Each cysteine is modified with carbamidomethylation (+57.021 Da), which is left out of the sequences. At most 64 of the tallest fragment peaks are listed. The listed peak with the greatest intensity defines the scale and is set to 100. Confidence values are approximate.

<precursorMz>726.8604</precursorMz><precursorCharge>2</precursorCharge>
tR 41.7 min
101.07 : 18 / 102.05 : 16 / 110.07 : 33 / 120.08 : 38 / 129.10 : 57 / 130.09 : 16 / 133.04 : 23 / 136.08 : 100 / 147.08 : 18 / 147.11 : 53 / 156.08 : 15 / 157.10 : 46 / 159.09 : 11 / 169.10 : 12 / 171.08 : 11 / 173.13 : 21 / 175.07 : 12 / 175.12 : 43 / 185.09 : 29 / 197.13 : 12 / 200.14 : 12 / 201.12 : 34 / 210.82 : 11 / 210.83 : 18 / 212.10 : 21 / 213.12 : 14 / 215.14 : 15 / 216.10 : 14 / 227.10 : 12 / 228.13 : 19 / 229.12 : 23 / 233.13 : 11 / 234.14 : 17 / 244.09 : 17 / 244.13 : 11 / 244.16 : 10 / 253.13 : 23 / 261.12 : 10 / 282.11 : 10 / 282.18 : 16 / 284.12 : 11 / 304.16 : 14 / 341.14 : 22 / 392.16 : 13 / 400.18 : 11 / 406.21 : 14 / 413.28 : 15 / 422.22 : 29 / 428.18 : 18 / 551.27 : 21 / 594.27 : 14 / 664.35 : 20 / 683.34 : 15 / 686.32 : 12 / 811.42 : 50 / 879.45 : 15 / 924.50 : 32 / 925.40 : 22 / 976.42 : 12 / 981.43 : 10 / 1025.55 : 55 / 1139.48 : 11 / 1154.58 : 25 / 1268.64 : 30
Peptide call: SPNETLFLESTSK
Confidence in the match: 0.90
Calculated mass: 1451.7144 Da | Precursor error: -5.6 ppm | Explained intensity: 45% | Backbone bonds with an ion: 11 of 12 | Residues whose order the peaks leave open: S10-T11
Peak labels: 147.11 (y1 +K), 234.14 (y2 +S), 422.22 (y4 +ST), 551.27 (y5 +E), 664.35 (y6 +L), 811.42 (y7 +F), 406.21 (y7 2+), 924.50 (y8 +L), 1025.55 (y9 +T), 1154.58 (y10 +E), 1268.64 (y11 +N), 683.34 (y12 2+ +P), 185.09 (b2 +SP), 428.18 (b4 +NE), 129.10 (y1-H2O), 130.09 (y1-NH3), 282.11 (b3-NH3), 157.10 (a2), 400.18 (a4), 341.14 (internal PNE), 102.05 (immonium E), 120.08 (immonium F)

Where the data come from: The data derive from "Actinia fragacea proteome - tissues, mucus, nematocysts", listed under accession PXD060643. Organism of origin: Actinia fragacea. Sample details: extract: SDT buffer protein extract, trypsin digest. Digestion enzyme: trypsin. Data acquired on Q Exactive HF.